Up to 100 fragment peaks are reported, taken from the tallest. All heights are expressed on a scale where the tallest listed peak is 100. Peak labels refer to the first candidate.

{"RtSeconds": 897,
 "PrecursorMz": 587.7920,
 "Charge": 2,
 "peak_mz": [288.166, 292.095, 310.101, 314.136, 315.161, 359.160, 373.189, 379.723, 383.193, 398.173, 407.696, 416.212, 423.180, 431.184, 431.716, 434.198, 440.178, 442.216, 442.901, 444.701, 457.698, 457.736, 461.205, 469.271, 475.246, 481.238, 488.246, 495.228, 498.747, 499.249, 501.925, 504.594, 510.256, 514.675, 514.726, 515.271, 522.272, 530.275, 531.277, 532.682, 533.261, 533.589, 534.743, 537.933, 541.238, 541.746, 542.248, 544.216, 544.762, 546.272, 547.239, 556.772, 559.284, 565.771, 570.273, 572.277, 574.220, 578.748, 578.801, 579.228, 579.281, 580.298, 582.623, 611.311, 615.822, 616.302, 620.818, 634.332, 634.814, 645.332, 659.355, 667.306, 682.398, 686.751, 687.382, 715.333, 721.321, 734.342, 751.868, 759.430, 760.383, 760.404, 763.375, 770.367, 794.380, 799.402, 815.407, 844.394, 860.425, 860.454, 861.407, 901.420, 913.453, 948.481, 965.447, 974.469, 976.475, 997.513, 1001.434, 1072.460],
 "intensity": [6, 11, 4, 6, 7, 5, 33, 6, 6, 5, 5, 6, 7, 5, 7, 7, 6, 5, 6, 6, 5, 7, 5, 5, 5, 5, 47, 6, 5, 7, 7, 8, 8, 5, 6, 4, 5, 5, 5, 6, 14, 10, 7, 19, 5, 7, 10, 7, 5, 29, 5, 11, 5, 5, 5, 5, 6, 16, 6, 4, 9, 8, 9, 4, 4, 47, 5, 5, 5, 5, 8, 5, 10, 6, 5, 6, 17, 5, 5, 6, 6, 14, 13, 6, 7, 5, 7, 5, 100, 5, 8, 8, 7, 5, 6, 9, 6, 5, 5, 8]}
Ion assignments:
488.246 y4+
616.302 y5+ +Q
763.375 y6+ +F
860.425 y7+ +P
974.469 y8+ +N
315.161 b3+ +LSN
559.284 b5+ +PF
373.189 y3-H2O+
578.801 parent-H2O++
579.281 parent-NH3++
314.136 internal PSE
Ranking:
#1 LSNPFQPSER (0.98)
Calculated monoisotopic mass: 1173.5778 Da
Share of listed intensity explained: 32%
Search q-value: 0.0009
From protein: 4-hydroxy-3-methylbut-2-en-1-yl diphosphate synthase (flavodoxin) (ispG, B2UKT9)
Organism: Akkermansia muciniphila
Probably co-isolated: NSLTTLPMGGGK, 2+, precursor 588.30. Ions: b4+ 416.212, y6+ 546.272, y7+ 659.355, y8+ 760.404

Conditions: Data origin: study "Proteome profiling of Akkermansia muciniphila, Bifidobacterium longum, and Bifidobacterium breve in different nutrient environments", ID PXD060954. The biological material was derived from Akkermansia muciniphila ATCC BAA-835. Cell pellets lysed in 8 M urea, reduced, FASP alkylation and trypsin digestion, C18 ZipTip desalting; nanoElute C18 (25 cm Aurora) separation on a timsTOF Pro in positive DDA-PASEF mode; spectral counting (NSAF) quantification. Sample conditions: strain: ATCC BAA-835; treatment: monoculture; medium: BHI base medium; material: cell pellet; time: 24 h. Digestion protease: trypsin. The experiment used timsTOF Pro as its mass spectrometer.